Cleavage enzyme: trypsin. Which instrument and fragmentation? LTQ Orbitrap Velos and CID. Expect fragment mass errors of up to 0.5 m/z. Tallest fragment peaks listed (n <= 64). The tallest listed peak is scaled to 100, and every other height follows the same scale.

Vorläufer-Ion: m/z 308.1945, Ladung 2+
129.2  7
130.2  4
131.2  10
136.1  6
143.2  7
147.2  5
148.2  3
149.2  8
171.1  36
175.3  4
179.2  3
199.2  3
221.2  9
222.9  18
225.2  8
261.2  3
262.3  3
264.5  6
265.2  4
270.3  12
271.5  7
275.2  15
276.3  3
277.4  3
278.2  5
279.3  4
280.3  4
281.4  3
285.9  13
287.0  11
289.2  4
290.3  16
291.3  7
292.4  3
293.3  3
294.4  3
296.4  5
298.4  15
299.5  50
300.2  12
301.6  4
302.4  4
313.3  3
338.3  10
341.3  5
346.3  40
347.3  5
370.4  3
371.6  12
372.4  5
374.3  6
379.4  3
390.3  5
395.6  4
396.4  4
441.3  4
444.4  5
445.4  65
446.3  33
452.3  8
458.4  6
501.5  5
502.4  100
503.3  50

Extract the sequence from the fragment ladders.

The neutral mass calculated from the precursor m/z 308.1945 and charge 2+ is 614.374 Da.

y series, read from the C-terminus, starting from water plus a proton (19.018):
y1 147.2: +128.2 = K/Q
y 275.2: +128.0 = tentatively K/Q, or A + G, order unknown
y 346.3: +71.1 = A
y 445.4: +99.1 = V
y 502.4: +57.0 = G
From the last y ion up to MH+: 113.0 = L/I

b-ion series, N-terminus onward, starting at 1.007 (a proton):
b2 171.1: +170.1 = tentatively A + V, or G + L/I, order unknown
b3 270.3: +99.2 = V
b4 341.3: +71.0 = A
Subtract the last b ion from the whole peptide (MH+, less water): 256.1 = a mass that would fit K/Q + K/Q

That gives LGVA[128.0 Da](K/Q); these steps do not settle the rest. Leu and Ile weigh the same, so both are written L.

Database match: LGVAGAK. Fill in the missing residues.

128.0 Da is GA, whose residues add up to 128.059.
Total: 614.375 Da calculated, 614.374 Da from the precursor.

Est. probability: 99%
Ions assigned: 502.4 y6, 445.4 y5, 299.5 precursor-H2O 2+, 346.3 y4, 171.1 b2, 275.2 y3, 270.3 b3, 143.2 a2, 129.2 y1-H2O, 341.3 b4, 147.2 y1